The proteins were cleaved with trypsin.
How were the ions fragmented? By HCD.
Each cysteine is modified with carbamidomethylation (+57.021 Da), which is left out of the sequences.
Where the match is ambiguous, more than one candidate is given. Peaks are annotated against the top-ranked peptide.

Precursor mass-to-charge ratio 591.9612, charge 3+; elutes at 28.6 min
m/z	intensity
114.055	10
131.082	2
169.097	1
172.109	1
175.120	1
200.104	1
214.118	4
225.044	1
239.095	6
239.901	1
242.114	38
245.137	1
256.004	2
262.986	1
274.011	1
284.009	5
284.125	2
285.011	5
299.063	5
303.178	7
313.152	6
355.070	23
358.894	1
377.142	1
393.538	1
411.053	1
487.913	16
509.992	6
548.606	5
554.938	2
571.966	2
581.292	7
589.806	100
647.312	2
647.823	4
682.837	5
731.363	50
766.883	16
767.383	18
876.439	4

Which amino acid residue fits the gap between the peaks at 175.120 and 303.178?
A gap of 128.058 fits glutamine (Q), residue mass 128.059.

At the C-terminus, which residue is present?
R (arginine).

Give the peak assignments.
y1 (175.120) | y2 (303.178) | y10^2+ (589.806) | y11^2+ (647.312) | y12^2+ (682.837) | y13^2+ (731.363) | y13^3+ (487.913) | y14^2+ (766.883) | b1 (114.055) | b2 (242.114) | b3 (313.152) | y10-NH3^2+ (581.292) | a2 (214.118) | int. AP (169.097) | int. QA-CO (172.109) | int. QA (200.104) | int. PAD (284.125) | y14^2+ iso1 (767.383)

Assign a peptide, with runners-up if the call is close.
[Acetyl]-AQAPADPGREGHLEQR - firm